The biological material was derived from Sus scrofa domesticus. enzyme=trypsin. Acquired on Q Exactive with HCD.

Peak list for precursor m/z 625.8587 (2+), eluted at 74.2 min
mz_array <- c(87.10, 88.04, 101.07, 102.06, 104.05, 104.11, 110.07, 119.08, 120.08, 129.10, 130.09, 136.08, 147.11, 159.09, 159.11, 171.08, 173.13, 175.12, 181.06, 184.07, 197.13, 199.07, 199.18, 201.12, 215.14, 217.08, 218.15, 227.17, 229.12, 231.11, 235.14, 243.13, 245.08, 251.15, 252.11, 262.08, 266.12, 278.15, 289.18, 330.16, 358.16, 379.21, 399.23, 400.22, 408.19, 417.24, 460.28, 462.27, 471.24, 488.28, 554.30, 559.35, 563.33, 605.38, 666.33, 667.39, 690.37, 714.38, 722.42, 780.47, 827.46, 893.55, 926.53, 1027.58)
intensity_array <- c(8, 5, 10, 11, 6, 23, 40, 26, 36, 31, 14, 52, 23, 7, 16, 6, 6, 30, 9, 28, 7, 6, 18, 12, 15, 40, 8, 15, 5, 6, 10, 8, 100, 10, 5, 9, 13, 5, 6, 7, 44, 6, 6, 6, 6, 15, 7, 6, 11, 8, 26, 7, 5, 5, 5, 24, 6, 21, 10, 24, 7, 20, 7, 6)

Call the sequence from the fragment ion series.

Taking the precursor at m/z 625.8587 with its charge of 2+, we get a neutral mass of 1249.703 Da.

We read the y series from the C-terminus, starting from water plus a proton (19.018):
y1 147.11: +128.09 = K
y2 218.15: +71.04 = A
y3 289.18: +71.03 = A
y4 417.24: +128.06 = Q
y5 554.30: +137.06 = H
y6 667.39: +113.09 = L/I
y7 780.47: +113.08 = L/I
y8 893.55: +113.08 = L/I
What remains between the final y ion and the whole peptide (MH+)? 357.16 = a stretch that the mass alone does not identify

b ions: N-terminus first, starting mass one proton (1.007):
b2 245.08: +244.07 = maybe D + E, or M(+15.99) + P; order not shown
b3 358.16: +113.08 = L/I
b4 471.24: +113.08 = L/I

These singly charged ions give only part of the sequence: {244.07}LLLLHQAAK. I and L are not distinguished.

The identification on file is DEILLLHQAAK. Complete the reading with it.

DE weighs 244.070, for the gap of 244.07.
The whole peptide comes to 1249.703 Da, against 1249.703 measured.

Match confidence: 99%
Fragment assignments: 88.04 = a1, 101.07 = imm. Q, 102.06 = imm. E, 110.07 = imm. H, 129.10 = y1-H2O, 130.09 = y1-NH3, 147.11 = y1, 199.18 = internal IL-CO, 201.12 = y2-NH3, 215.14 = internal EI-CO, 217.08 = a2, 218.15 = y2, 227.17 = internal IL, 243.13 = internal EI, 245.08 = b2, 251.15 = internal LH, 266.12 = internal HQ, 289.18 = y3, 330.16 = a3, 358.16 = b3, 379.21 = internal LHQ, 399.23 = y4-H2O, 400.22 = y4-NH3, 417.24 = y4, 471.24 = b4, 554.30 = y5, 667.39 = y6, 780.47 = y7, 893.55 = y8